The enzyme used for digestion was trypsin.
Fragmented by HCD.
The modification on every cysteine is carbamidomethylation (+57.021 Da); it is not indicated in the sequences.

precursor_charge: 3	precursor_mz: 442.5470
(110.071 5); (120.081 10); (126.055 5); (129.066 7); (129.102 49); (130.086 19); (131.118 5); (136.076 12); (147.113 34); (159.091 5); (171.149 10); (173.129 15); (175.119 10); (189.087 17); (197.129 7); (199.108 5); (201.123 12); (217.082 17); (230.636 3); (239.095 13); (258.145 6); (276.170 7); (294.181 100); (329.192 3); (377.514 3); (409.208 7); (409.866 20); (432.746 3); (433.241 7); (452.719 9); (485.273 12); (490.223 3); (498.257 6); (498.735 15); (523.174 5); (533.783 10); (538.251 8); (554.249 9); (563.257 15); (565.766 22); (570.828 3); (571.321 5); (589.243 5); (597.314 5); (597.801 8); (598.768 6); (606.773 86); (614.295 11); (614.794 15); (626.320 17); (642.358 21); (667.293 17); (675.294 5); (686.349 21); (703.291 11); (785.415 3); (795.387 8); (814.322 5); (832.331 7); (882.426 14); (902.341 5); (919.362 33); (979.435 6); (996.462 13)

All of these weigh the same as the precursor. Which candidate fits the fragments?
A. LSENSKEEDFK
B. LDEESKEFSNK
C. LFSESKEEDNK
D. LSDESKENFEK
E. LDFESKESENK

Select A (LSENSKEEDFK). b and y ions matched in the spectrum: 12 for A, 2 for B, 2 for C, 4 for D and 2 for E.

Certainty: 0.99
Assignments: 120.081 is imm F, 129.102 is y1-H2O, 130.086 is y1-NH3, 147.113 is y1, 173.129 is a2, 189.087 is int(SE-CO), 201.123 is b2, 217.082 is int(SE), 258.145 is int(KE), 276.170 is y2-H2O, 294.181 is y2, 409.208 is y3, 490.223 is y8-NH3^2+, 498.735 is y8^2+, 538.251 is y4, 554.249 is y9-H2O^2+, 563.257 is y9^2+, 606.773 is y10^2+, 667.293 is y5, 795.387 is y6, 882.426 is y7, 979.435 is y8-NH3, 996.462 is y8